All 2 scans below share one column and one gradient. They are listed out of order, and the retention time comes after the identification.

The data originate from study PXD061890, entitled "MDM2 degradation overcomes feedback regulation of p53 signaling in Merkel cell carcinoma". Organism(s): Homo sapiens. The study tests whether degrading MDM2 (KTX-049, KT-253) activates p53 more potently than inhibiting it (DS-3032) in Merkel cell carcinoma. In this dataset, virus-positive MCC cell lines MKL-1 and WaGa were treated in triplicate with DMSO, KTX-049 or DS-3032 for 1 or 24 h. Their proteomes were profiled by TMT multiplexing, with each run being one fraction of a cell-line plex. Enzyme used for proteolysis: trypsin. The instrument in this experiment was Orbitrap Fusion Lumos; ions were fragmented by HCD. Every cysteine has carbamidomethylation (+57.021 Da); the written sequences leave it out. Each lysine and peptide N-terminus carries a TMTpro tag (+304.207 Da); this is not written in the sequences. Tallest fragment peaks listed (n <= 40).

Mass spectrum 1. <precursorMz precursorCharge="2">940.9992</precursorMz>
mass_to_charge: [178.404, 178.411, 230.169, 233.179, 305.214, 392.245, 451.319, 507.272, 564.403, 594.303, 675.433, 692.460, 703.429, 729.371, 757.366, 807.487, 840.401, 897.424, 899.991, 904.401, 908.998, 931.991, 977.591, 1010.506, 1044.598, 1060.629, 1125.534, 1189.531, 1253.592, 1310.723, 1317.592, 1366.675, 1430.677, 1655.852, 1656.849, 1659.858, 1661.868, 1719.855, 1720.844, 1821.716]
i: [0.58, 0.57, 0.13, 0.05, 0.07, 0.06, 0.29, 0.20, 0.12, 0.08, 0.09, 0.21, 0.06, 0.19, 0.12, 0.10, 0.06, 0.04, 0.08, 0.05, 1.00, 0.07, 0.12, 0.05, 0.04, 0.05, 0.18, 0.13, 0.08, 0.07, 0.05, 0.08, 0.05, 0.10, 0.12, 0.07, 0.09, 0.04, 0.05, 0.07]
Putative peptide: SDSYM[Oxidation]GLDQIK
ID confidence: 99%
Peaks accounted for:
305.214  tag ion
392.245  b1
451.319  y1
507.272  b2
564.403  y2
594.303  b3
675.433  y3-17
692.460  y3
729.371  a4
757.366  b4
807.487  y4
840.401  b5-64
897.424  b6-64
904.401  b5
908.998  precursor-64^2
931.991  precursor-18^2
977.591  y6
1010.506  b7-64
1060.629  y7-64
1125.534  b8-64
1189.531  b8
1253.592  b9-64
1310.723  y9-64
1317.592  b9
1366.675  b10-64
1430.677  b10
Retention time: 26.2 min

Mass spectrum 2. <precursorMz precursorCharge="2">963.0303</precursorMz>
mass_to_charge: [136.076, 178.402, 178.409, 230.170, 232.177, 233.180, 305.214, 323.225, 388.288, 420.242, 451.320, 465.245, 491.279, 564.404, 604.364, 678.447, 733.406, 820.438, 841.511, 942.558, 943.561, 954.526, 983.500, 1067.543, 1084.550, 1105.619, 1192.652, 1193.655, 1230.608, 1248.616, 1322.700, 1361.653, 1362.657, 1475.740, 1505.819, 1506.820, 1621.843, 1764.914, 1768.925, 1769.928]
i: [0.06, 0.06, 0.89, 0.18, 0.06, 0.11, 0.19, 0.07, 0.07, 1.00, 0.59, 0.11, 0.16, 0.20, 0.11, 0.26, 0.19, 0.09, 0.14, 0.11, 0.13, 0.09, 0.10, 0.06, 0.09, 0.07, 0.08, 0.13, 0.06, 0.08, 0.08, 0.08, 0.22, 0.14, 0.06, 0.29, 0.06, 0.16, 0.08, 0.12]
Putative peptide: N[Deamidated]ALESYTYNIK
ID confidence: 99%
Peaks accounted for:
136.076  imm. Y
305.214  tag ion
420.242  b1
451.320  y1
491.279  b2
564.404  y2
604.364  b3
678.447  y3
733.406  b4
820.438  b5
841.511  y4
942.558  y5
943.561  y5 iso1
983.500  b6
1084.550  b7
1105.619  y6
1192.652  y7
1361.653  b9
1505.819  y10
Retention time: 38.8 min